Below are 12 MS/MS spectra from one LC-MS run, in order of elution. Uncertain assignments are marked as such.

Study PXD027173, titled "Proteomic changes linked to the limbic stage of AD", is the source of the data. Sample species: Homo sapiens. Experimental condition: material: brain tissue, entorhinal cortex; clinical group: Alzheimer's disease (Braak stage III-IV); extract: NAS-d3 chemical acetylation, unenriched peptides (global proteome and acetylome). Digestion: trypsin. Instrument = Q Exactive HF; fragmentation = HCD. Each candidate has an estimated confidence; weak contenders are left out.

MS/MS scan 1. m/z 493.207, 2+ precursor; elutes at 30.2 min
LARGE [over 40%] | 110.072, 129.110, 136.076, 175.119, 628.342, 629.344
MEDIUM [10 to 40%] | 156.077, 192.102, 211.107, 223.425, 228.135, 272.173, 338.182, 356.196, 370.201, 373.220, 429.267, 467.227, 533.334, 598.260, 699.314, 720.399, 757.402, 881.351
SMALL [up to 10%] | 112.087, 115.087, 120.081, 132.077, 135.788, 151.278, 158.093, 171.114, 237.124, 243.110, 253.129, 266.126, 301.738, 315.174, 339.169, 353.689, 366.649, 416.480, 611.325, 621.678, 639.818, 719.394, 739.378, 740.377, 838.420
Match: NGDTMEYR 90%
Monoisotopic mass: 984.3971 Da | Explained intensity: 23% | Neutral mass: 984.399 Da | Order not shown by the fragments: N1-D3
Peak annotations: 175.119 is y1, 136.076 is imm(Y), 338.182 is y2, 699.314 is y5, 598.260 is y4, 467.227 is y3, 112.087 is imm(R-NH3), 158.093 is y1-NH3

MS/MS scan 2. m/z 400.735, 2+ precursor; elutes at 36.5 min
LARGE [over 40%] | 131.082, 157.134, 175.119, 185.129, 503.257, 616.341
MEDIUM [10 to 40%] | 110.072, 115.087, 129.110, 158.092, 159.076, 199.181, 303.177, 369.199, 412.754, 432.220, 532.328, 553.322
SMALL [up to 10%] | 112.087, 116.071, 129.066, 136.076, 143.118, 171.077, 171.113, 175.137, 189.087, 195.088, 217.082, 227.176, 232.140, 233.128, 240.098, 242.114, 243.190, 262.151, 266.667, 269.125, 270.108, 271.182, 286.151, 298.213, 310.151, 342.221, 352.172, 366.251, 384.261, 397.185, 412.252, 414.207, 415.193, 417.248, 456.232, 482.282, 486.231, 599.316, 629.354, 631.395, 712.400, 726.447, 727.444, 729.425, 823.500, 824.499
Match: ALLAEQR 95%
Monoisotopic mass: 799.4552 Da | Explained intensity: 59% | Neutral mass: 799.455 Da | Order not shown by the fragments: none
Peak annotations: 616.341 is y5, 157.134 is a2, 503.257 is y4, 175.119 is y1, 185.129 is b2, 303.177 is y2, 432.220 is y3, 199.181 is internal LL-CO, 158.092 is y1-NH3, 286.151 is y2-NH3, 712.400 is y6-NH3, 227.176 is internal LL, 599.316 is y5-NH3, 298.213 is b3, 486.231 is y4-NH3, 729.425 is y6, 112.087 is imm(R-NH3), 414.207 is y3-H2O, 415.193 is y3-NH3

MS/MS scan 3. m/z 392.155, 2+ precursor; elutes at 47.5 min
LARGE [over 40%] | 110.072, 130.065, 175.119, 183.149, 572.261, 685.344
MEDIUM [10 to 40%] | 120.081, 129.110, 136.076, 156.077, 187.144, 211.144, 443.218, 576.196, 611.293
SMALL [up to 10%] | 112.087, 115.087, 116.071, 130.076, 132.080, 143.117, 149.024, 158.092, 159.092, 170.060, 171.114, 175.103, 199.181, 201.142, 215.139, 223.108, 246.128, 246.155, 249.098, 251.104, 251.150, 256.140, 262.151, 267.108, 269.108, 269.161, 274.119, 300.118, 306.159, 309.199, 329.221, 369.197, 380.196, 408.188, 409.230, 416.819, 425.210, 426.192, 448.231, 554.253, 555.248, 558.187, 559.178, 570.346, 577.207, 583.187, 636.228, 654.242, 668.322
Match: no confident match
Neutral mass: 782.295 Da

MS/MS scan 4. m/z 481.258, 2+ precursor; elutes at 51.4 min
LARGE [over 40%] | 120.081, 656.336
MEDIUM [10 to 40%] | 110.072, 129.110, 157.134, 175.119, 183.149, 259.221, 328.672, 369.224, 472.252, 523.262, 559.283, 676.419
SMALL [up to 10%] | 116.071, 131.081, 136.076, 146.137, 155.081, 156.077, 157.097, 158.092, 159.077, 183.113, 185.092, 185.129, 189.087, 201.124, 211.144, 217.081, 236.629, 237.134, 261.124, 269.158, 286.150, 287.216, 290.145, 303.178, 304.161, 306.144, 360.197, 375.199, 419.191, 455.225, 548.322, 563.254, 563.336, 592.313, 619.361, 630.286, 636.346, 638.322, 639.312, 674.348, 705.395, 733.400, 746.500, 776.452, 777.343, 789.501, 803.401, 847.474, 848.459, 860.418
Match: EVPIYANR 85%
Monoisotopic mass: 960.5029 Da | Explained intensity: 17% | Neutral mass: 960.501 Da | Order not shown by the fragments: E1-V2, A6-N7
Peak annotations: 175.119 is y1, 472.252 is p-H2O^2+, 523.262 is y4, 733.400 is y6, 201.124 is a2, 636.346 is y5, 136.076 is imm(Y), 158.092 is y1-NH3, 360.197 is y3

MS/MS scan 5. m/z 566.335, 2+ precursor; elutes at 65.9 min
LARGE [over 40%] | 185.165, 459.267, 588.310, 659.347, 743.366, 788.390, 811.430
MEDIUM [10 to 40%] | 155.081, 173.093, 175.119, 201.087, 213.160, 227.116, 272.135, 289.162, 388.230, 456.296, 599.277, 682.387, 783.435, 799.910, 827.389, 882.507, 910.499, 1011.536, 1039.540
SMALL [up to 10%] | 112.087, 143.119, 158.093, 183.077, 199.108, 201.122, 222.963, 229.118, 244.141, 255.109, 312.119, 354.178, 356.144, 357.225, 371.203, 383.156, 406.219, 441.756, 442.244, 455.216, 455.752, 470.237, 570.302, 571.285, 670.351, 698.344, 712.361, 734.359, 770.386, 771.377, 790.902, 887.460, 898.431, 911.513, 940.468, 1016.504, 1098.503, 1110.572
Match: unidentified
Neutral mass: 1130.655 Da

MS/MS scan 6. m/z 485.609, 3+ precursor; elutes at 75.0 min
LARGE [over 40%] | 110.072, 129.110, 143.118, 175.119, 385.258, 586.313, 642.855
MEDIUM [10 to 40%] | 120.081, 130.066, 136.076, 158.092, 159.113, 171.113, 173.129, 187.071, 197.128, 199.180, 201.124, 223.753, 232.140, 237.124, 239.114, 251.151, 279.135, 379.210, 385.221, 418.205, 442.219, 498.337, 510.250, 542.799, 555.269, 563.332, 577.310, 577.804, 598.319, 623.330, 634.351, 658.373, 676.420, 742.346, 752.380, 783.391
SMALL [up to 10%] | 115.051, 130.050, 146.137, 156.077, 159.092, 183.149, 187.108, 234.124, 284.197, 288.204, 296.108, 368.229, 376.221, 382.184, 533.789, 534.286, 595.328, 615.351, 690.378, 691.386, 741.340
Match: GLLSSLDHTSIRR 75%
Neutral mass: 1453.805 Da
Peak annotations: 143.118 is a2, 175.119 is y1, 586.313 is y10^2+, 110.072 is imm(H), 642.855 is y11^2+, 385.221 is y6^2+, 171.113 is b2, 542.799 is y9^2+, 577.310 is y10-H2O^2+, 239.114 is internal HT, 173.129 is internal LS-CO, 201.124 is internal LS, 577.804 is y10-NH3^2+, 158.092 is y1-NH3, 534.286 is y9-NH3^2+, 284.197 is b3, 376.221 is y6-H2O^2+, 533.789 is y9-H2O^2+

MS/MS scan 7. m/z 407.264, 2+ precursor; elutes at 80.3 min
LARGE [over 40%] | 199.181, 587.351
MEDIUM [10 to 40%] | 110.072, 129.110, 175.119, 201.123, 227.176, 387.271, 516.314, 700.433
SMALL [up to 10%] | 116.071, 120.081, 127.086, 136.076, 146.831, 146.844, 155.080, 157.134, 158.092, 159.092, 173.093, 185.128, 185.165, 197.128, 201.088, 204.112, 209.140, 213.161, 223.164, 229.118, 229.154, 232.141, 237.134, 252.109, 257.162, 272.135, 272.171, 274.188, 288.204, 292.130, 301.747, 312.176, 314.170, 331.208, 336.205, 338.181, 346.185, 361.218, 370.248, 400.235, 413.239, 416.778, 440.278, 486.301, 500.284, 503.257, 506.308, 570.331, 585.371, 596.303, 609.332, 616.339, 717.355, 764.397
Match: LLAELVR 95%
Monoisotopic mass: 812.5120 Da | Explained intensity: 66% | Neutral mass: 812.513 Da | Order not shown by the fragments: none
Peak annotations: 587.351 is y5, 199.181 is a2, 175.119 is y1, 700.433 is y6, 227.176 is b2, 387.271 is y3, 516.314 is y4, 314.170 is internal LAE, 201.088 is internal AE, 158.092 is y1-NH3, 257.162 is y2-NH3, 185.165 is internal LV-CO, 185.128 is internal LA, 274.188 is y2, 157.134 is internal LA-CO, 370.248 is y3-NH3, 213.161 is internal LV, 173.093 is internal AE-CO, 413.239 is internal AELV

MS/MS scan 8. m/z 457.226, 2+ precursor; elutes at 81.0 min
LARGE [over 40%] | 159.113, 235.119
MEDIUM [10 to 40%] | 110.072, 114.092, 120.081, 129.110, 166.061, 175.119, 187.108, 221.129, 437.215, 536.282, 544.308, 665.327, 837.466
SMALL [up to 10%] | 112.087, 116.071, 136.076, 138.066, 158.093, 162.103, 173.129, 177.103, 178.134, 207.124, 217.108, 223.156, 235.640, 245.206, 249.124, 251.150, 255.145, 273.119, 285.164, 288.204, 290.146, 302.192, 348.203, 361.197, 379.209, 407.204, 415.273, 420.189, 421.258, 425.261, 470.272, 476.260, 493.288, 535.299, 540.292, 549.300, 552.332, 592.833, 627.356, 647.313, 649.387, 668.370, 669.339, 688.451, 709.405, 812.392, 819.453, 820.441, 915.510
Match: TFEDFVR 85%
Monoisotopic mass: 912.4341 Da | Explained intensity: 20% | Neutral mass: 912.437 Da | Order not shown by the fragments: F5-V6
Peak annotations: 175.119 is y1, 221.129 is a2, 536.282 is y4, 120.081 is imm(F), 665.327 is y5, 421.258 is y3, 158.093 is y1-NH3, 812.392 is y6, 249.124 is b2, 647.313 is y5-H2O, 112.087 is imm(R-NH3)

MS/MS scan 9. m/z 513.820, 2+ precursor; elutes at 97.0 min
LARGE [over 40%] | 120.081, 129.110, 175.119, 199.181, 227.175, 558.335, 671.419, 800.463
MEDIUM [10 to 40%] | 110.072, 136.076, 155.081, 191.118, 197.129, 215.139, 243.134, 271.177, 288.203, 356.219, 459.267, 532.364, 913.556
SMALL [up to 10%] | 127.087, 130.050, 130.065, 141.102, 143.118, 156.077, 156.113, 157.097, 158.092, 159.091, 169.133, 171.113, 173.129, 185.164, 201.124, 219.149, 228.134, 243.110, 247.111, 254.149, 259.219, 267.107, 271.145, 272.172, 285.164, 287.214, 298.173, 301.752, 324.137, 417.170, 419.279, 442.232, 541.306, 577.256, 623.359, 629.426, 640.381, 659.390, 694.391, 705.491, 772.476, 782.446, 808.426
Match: ILEIVGNIR 98%
Monoisotopic mass: 1025.6233 Da | Explained intensity: 56% | Neutral mass: 1025.625 Da | Order not shown by the fragments: G6-N7
Peak annotations: 800.463 is y7, 199.181 is a2, 227.175 is b2, 175.119 is y1, 558.335 is y5, 671.419 is y6, 459.267 is y4, 356.219 is b3, 243.134 is internal LE, 271.177 is y2-NH3, 288.203 is y2, 215.139 is internal LE-CO, 158.092 is y1-NH3, 228.134 is internal NI, 782.446 is y7-H2O, 541.306 is y5-NH3, 157.097 is internal VG

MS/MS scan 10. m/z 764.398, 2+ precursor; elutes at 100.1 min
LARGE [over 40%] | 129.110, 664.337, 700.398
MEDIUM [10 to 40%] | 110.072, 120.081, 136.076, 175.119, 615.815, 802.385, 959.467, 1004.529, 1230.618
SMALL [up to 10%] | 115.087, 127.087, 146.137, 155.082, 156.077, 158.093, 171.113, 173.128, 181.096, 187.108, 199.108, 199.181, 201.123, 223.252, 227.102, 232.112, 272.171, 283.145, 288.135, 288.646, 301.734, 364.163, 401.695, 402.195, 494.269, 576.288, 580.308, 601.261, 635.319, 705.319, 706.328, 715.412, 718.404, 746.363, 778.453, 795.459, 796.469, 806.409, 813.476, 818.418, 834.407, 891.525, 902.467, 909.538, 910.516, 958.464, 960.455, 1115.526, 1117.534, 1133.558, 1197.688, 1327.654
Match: SIPPEGLAQSELMR 90%
Monoisotopic mass: 1526.7763 Da | Explained intensity: 31% | Neutral mass: 1526.781 Da | Order not shown by the fragments: S1-I2, G6-L7, A8-Q9, S10-M13
Peak annotations: 664.337 is y12^2+, 175.119 is y1, 1230.618 is y11, 615.815 is y11^2+, 1004.529 is y9, 173.128 is a2, 834.407 is y7, 1133.558 is y10, 201.123 is b2, 1327.654 is y12, 635.319 is y5, 746.363 is y6-NH3, 158.093 is y1-NH3

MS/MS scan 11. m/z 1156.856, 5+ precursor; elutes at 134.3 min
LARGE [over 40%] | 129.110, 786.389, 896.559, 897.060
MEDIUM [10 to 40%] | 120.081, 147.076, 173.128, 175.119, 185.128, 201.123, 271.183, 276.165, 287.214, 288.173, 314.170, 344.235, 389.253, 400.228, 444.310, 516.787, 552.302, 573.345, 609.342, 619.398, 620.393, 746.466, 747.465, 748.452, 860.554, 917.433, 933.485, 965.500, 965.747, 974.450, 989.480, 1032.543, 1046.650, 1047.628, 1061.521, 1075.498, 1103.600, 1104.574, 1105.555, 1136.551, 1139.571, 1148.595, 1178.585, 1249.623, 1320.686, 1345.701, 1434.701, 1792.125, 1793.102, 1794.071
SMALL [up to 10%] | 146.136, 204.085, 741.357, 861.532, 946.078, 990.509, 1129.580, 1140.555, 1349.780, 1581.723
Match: no peptide assigned
Neutral mass: 5779.244 Da

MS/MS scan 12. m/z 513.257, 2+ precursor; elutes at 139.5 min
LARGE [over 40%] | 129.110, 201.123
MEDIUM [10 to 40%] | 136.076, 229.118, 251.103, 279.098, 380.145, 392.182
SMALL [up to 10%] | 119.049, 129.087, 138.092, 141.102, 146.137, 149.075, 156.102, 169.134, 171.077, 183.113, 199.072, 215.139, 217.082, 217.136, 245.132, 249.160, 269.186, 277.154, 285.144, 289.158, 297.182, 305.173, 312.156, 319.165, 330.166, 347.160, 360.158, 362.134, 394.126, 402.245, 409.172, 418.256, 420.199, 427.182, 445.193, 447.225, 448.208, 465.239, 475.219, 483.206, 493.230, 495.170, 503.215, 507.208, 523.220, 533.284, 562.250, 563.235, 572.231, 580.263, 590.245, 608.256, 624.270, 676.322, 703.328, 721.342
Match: no confident match
Neutral mass: 1024.499 Da